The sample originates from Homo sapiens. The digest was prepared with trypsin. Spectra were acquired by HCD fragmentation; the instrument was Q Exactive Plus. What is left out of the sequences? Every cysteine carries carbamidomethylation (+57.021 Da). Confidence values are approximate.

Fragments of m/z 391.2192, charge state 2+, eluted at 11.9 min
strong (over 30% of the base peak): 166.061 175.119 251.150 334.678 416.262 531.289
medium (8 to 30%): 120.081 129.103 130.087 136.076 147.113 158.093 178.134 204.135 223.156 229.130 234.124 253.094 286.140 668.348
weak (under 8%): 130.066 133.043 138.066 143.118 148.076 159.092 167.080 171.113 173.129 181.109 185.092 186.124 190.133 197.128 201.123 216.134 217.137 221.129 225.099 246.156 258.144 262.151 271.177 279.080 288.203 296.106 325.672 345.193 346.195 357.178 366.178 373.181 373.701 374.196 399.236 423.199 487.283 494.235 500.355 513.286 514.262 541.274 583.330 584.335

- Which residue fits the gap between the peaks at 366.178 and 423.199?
  Measured gap 57.021 versus residue mass 57.021: a match to glycine (G).

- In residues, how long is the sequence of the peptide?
  A total of 7 residues.

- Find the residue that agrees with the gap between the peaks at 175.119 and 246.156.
  Here the gap is 71.037, a match for alanine (A) with its residue mass of 71.037.

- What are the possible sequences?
  IHDGLAR
Probability: 99%
Not ruled out: none in contention

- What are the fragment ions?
  y5 531.289 | y6(2+) 334.678 | y4 416.262 | y1 175.119 | b2 251.150 | internal-HD 253.094 | a2 223.156 | y1-NH3 158.093 | y2-NH3 229.130 | internal-DGL 286.140 | y6 668.348 | y6-H2O(2+) 325.672 | y5-NH3 514.262 | y2 246.156 | b4 423.199 | y4-NH3 399.236 | b3 366.178 | internal-DGLA 357.178 | internal-HD-CO 225.099 | internal-GL-CO 143.118 | internal-GL 171.113

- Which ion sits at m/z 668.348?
  mz=668.348; ion=y6; description=the last 6 residues (HDGLAR), charge 1+

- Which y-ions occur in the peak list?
  y1, y2, y4, y5 and y6.

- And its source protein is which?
  Small ribosomal subunit protein eS12 (RPS12, P25398), residues 27 to 33.

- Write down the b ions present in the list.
  b2, b3 and b4.